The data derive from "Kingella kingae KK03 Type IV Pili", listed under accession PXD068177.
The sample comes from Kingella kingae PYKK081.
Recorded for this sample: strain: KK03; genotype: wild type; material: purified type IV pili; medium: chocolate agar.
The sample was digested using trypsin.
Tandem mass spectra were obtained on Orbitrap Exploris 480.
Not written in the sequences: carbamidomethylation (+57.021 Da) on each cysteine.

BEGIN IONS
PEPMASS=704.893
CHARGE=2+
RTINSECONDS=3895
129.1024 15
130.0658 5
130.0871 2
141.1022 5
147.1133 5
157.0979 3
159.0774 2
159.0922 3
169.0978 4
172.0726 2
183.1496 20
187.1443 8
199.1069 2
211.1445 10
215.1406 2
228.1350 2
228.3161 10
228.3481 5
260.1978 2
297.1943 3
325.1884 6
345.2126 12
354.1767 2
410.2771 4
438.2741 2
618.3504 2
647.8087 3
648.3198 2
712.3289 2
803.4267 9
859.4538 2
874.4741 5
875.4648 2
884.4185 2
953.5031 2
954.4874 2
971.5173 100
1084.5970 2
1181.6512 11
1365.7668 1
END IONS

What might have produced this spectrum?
{"GGIPLPAGQTQELK": "very high, 99%"}

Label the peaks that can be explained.
y1 (147.1133), y2 (260.1978), y5 (618.3504), y7 (803.4267), y8 (874.4741), y9 (971.5173), y10 (1084.5970), y11 (1181.6512), b3 (228.1350), b4 (325.1884), b5 (438.2741), y1-18 (129.1024), y1-17 (130.0871), y9-18 (953.5031), y9-17 (954.4874), b10-17 (875.4648), a4 (297.1943), a5 (410.2771), int PA-28 (141.1022), int PA (169.0978), int IP-28 (183.1496), int IP (211.1445), int PAGQ (354.1767)